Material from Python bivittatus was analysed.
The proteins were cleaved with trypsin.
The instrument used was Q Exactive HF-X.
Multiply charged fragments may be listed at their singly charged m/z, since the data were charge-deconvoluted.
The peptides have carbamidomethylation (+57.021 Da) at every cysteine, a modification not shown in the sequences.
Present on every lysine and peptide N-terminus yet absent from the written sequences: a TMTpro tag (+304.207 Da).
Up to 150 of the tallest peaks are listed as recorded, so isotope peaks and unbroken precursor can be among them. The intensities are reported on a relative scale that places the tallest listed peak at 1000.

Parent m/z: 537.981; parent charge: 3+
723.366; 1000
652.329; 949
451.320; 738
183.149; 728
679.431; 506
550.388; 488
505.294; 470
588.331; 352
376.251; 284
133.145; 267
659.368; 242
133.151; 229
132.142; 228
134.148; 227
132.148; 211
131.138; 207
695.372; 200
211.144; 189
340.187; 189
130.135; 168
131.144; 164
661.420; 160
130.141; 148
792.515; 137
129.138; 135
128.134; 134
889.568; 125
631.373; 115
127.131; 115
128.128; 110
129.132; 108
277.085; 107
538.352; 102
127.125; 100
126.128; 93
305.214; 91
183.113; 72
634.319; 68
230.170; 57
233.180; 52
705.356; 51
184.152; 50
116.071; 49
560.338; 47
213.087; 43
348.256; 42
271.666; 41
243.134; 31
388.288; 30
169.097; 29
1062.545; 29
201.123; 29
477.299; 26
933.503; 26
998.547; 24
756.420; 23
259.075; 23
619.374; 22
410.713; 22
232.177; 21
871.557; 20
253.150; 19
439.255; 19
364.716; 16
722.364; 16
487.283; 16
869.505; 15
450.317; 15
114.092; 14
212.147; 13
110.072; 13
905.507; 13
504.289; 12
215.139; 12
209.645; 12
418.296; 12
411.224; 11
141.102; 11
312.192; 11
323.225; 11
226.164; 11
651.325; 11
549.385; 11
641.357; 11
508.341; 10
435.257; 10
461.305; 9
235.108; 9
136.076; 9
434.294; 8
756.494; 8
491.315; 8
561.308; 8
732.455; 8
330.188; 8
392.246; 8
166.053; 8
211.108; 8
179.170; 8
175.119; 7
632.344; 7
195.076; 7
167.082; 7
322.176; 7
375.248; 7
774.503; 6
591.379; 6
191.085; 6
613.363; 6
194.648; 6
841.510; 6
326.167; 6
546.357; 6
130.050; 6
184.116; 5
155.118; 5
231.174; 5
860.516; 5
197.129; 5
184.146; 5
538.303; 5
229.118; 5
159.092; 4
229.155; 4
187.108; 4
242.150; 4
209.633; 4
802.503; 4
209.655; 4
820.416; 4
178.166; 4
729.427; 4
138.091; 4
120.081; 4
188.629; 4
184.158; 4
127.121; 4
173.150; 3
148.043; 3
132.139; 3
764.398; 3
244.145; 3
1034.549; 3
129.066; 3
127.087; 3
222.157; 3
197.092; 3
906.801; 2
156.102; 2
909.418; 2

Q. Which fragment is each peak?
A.
b(4)+: 723.366
b(3)+: 652.329
y(1)+: 451.320
internal PI-CO: 183.149
y(3)+: 679.431
y(2)+: 550.388
b(2)+: 505.294
b(3)-CH4SO+: 588.331
b(1)+: 376.251
tag reporter: 133.145
b(4)-CH4SO+: 659.368
tag reporter: 133.151
tag reporter: 132.142
tag reporter: 134.148
tag reporter: 132.148
tag reporter: 131.138
a(4)+: 695.372
internal PI: 211.144
internal PIE: 340.187
tag reporter: 130.135
tag reporter: 131.144
y(3)-H2O+: 661.420
tag reporter: 130.141
y(4)+: 792.515
tag reporter: 129.138
tag reporter: 128.134
y(5)+: 889.568
tag reporter: 127.131
tag reporter: 128.128
tag reporter: 129.132
internal EM[Oxidation]: 277.085
tag reporter: 127.125
tag reporter: 126.128
whole tag: 305.214
b(3)-H2O+: 634.319
b(4)-H2O+: 705.356
internal PI-CO isotope: 184.152
a(1)+: 348.256
internal IE: 243.134
internal AP: 169.097
b(7)+: 1062.545
internal EV-CO: 201.123
a(2)+: 477.299
b(6)+: 933.503
b(7)-CH4SO+: 998.547
b(5)-CH4SO+: 756.420
internal EM[Oxidation]-H2O: 259.075
y(5)-H2O+: 871.557
internal PIEV: 439.255
b(2)-H2O+: 487.283
b(6)-CH4SO+: 869.505
internal PI isotope: 212.147
a(6)+: 905.507
internal IE-CO: 215.139
internal APIE: 411.224
internal AP-CO: 141.102
y(1)++: 226.164
y(1)-NH3+: 434.294
internal EV-H2O: 211.108
internal PIE-H2O: 322.176
y(4)-H2O+: 774.503
internal EV: 229.118
b(5)+: 820.416
tag reporter: 127.121
tag reporter: 132.139
a(7)+: 1034.549

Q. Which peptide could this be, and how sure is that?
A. AEM[Oxidation]APIEVK
Match probability: 99%